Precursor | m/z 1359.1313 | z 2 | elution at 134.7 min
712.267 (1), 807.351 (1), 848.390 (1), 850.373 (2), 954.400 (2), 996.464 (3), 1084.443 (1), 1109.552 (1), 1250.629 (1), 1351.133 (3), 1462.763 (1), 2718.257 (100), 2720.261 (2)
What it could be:
1. SSSFSDTLEESSPIAAIFDTENLEK: 60%
Precursor neutral mass: 2716.248 Da
Peak annotations:
712.267 1 b7
807.351 1 b8-18
848.390 1 y7
850.373 2 none
954.400 2 b9
996.464 3 none
1084.443 1 none
1109.552 1 none
1250.629 1 y11
1351.133 3 none
1462.763 1 none
2718.257 100 none
2720.261 2 none

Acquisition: The material is from Homo sapiens. Recorded for this sample: material: esophageal biopsy. Proteolytic enzyme: trypsin. The measurements were made on timsTOF Pro 2.